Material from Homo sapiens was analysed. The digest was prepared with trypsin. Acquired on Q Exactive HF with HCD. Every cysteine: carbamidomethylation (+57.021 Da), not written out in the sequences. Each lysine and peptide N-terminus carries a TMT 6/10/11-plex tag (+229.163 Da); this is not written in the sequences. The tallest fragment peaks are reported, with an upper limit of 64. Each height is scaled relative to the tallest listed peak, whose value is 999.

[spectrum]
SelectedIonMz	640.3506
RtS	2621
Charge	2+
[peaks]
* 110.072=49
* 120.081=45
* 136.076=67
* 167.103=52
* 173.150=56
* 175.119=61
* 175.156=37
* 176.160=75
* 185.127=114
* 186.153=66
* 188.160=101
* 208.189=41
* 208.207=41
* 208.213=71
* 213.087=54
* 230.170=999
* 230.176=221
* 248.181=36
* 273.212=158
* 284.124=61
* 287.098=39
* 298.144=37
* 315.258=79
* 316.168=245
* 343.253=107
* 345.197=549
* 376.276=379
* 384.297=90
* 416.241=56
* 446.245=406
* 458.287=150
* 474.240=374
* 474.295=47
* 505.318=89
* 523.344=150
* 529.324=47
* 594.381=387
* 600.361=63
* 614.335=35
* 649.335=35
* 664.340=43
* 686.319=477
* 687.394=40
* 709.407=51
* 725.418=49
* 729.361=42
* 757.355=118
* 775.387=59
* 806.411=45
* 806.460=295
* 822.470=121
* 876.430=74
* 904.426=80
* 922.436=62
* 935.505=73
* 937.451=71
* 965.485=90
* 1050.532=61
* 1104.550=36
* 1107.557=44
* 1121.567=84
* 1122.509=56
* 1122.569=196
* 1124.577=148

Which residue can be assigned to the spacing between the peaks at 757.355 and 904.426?
It works out to 147.071, which fits phenylalanine (F) (residue mass 147.068).

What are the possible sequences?
DEPDAFK 0.99

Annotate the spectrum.
  120.08 immonium F
  213.09 int PD
  230.17 whole tag
  284.12 int PDA
  345.20 b1
  376.28 y1
  446.25 a2
  474.24 b2
  523.34 y2
  594.38 y3
  686.32 b4
  709.41 y4
  729.36 a5
  757.36 b5
  806.46 y5
  876.43 a6
  904.43 b6
  935.51 y6

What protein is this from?
Prolyl 4-hydroxylase subunit alpha-1 (P4HA1, P13674), residues 436 to 442.

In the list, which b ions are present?
b1, b2, b4, b5 and b6.

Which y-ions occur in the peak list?
y1, y2, y3, y4, y5 and y6.

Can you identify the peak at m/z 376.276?
Peak at m/z 376.276, assigned y1: the last residue (K), charge 1+.